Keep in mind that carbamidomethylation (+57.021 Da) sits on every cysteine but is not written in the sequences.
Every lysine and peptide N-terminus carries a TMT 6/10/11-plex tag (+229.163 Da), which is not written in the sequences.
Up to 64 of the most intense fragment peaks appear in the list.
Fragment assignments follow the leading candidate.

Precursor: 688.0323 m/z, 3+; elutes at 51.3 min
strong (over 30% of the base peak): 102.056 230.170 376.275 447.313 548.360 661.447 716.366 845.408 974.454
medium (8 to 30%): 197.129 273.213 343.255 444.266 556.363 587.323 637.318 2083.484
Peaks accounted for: imm(E) at 102.056, intact tag at 230.170, b(1) at 343.255, y(1) at 376.275, y(2) at 447.313, y(3) at 548.360, b(3) at 587.323, y(4) at 661.447, b(4) at 716.366, b(5) at 845.408, b(6) at 974.454
Peptide call: LEDEEEINAELTAK
Confidence: 0.99
PTMs: only the fixed ones | Chemical formula: C83[13C]8H150N18[15N]2O33 | Monoisotopic mass: 2061.0883 Da | Precursor error: -6.4 ppm | Share of listed intensity explained: 89% | Bond coverage: 9 of 13 | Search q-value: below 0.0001 | Neutral mass: 2061.075 Da | Stretches of unproven order: E2-D3, I7-E10

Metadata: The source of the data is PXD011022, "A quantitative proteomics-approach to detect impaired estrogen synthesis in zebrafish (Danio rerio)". The biological source of the sample is Danio rerio. Sample conditions: material: testis; time: 21 days exposure. Proteins were subjected to digestion with trypsin. Mass spectrometer: Q Exactive.